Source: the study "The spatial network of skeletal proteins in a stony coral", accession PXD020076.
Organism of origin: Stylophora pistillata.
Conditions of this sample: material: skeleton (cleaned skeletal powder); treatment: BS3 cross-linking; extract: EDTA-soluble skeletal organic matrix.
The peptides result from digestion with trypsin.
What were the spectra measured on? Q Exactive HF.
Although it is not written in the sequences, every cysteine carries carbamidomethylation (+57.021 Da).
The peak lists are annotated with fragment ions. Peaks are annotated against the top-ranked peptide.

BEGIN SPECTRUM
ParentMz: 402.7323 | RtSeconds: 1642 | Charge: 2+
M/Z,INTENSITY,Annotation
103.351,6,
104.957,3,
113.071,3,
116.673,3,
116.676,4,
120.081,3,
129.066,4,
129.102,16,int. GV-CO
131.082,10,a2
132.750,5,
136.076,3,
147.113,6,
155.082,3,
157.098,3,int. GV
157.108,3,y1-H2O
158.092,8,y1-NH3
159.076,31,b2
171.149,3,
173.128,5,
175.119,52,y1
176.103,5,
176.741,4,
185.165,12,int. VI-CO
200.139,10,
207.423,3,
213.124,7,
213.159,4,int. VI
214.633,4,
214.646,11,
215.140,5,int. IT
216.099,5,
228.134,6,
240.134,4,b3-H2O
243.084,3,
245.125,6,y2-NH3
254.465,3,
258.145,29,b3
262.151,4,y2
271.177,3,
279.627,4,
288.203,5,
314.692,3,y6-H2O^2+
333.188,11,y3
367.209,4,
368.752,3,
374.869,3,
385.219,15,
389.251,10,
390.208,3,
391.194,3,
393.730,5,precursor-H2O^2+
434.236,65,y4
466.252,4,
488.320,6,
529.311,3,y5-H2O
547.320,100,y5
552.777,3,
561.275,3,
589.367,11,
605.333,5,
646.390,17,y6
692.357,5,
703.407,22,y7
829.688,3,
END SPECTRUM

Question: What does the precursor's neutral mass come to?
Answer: M = (m/z − 1.00728) × 2 = 803.450 Da.

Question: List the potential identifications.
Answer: TGVITASR
Assignment confidence: 99%

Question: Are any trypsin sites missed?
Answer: Missed sites: 0.

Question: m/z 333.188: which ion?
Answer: Peak at m/z 333.188, assigned y3: the last 3 residues (ASR), charge 1+.

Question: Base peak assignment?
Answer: mz=547.320; ion=y5; description=the last 5 residues (ITASR), charge 1+

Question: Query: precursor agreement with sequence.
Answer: By calculation the m/z is 402.7323, which means an error of -0.1 ppm.